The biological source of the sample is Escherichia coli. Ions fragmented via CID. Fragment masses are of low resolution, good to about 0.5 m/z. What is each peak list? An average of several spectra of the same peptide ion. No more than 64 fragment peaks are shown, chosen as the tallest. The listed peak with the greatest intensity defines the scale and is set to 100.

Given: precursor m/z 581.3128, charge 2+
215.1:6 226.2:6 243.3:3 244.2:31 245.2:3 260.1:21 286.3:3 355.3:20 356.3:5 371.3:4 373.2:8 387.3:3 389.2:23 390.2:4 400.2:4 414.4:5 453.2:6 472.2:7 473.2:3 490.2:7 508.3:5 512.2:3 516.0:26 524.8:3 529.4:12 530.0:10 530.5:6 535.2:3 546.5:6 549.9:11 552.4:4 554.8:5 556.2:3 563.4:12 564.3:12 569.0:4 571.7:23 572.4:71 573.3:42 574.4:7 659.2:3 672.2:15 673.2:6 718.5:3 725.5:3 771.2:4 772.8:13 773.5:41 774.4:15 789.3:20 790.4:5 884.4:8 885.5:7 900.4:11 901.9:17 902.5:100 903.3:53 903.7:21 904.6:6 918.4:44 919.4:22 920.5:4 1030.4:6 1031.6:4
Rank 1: MKETVTVEPK, probability 99%
Calculated monoisotopic mass: 1160.6111 Da | Intensity explained: 62% | Organism: Escherichia coli
Marked peaks: {"y_2": 244.2, "y_3": 373.2, "y_5": 573.3, "y_7": 773.5, "y_7 2+": 387.3, "y_8": 902.5, "y_9 2+": 516.0, "b_2": 260.1, "b_3": 389.2, "b_4": 490.2, "b_7": 789.3, "b_8": 918.4, "y_2-H2O": 226.2, "y_5-NH3": 556.2, "y_8-H2O": 884.4, "b_3-H2O": 371.3, "b_8-H2O": 900.4, "y_6 or b_6-H2O": 672.2, "p-H2O 2+": 572.4, "b_3 iso1": 390.2, "y_5 iso1": 574.4, "y_7 iso1": 774.4, "b_7 iso1": 790.4, "b_8 iso1": 919.4}